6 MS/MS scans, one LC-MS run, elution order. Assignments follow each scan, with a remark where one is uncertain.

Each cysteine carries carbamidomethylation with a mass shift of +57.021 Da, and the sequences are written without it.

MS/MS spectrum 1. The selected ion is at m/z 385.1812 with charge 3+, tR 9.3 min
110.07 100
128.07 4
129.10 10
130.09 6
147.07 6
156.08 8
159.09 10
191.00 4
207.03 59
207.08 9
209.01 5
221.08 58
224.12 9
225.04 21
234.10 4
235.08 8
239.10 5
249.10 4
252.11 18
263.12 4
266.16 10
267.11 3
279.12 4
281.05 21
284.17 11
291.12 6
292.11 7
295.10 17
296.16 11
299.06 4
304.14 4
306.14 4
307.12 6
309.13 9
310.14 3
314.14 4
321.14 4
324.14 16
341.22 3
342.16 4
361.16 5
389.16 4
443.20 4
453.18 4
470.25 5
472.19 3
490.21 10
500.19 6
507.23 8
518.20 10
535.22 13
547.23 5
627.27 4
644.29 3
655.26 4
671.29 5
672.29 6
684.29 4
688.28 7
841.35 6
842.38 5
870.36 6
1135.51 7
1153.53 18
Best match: none found

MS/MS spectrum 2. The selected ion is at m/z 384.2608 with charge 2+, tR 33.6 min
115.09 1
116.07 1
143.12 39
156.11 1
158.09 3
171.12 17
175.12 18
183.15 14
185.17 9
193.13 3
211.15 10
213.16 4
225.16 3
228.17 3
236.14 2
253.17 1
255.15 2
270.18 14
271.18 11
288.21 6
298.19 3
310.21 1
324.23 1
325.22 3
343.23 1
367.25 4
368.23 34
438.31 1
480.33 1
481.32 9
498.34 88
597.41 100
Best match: GLVLPIR (0.55); or something unlisted (0.45)
Fragment matches: a2 (143.12) | y1-NH3 (158.09) | b2 (171.12) | y1 (175.12) | int(LP-CO) (183.15) | int(LV-CO) (185.17) | int(LP) (211.15) | int(LV) (213.16) | b3 (270.18) | y2-NH3 (271.18) | y2 (288.21) | int(VLP) (310.21) | int(LPI) (324.23) | y3-H2O (367.25) | y3-NH3 (368.23) | b5 (480.33) | y4-NH3 (481.32) | y4 (498.34) | y5 (597.41)

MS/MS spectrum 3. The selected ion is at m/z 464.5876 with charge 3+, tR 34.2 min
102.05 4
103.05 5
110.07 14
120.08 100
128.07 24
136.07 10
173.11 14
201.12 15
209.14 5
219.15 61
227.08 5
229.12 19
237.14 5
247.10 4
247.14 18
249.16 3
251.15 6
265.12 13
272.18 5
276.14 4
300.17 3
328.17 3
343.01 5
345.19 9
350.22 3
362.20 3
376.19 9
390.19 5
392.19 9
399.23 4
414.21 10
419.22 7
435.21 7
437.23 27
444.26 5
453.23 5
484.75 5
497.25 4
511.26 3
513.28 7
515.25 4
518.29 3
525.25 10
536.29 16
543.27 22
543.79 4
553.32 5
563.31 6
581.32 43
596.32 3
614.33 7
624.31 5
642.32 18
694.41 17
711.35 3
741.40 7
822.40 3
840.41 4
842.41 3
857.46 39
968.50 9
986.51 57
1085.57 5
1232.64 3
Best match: no peptide assigned

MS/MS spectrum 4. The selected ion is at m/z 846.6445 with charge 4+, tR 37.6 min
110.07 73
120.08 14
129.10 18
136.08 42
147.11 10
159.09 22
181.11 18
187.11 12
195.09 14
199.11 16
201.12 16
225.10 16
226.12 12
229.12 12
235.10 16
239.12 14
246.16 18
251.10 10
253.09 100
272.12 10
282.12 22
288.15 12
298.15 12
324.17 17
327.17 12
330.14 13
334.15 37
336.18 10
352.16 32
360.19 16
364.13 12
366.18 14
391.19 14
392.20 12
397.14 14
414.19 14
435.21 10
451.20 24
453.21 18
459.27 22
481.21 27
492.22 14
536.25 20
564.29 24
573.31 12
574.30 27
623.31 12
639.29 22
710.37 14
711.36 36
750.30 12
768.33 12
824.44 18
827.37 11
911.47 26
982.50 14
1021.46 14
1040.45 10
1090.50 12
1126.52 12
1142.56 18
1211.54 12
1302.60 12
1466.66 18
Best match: no reliable match

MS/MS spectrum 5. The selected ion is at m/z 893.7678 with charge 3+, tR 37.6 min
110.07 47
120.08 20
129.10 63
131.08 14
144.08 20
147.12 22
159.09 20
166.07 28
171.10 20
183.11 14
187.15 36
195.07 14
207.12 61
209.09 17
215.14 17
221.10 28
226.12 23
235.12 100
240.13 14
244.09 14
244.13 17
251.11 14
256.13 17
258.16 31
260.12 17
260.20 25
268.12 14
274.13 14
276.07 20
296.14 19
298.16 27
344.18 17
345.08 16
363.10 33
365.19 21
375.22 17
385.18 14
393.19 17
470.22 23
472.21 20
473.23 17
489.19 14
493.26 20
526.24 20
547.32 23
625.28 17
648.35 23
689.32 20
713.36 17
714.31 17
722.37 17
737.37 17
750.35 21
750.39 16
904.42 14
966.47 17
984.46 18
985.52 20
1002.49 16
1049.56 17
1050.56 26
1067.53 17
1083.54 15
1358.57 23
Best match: no reliable match

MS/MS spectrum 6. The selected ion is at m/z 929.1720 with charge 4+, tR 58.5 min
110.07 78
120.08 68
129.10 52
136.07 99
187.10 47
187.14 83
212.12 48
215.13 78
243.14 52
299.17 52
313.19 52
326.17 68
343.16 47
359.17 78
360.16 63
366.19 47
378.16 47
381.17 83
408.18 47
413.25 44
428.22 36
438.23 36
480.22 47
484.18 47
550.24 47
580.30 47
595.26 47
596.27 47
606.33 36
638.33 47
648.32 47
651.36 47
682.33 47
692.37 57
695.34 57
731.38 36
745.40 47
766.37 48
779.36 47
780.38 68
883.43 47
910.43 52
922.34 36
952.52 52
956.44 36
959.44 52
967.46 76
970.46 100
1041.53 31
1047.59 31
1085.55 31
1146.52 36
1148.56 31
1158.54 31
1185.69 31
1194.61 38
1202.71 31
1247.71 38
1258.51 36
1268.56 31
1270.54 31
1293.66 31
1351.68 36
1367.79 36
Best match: not identified

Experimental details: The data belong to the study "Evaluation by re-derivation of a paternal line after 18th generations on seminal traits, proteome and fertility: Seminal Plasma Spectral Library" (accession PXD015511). Source organism: Oryctolagus cuniculus. Recorded for this sample: strain: paternal line R; material: seminal plasma; extract: 1D SDS-PAGE gel slices, in-gel trypsin digest. For digestion, trypsin was used. The instrument used was TripleTOF 5600.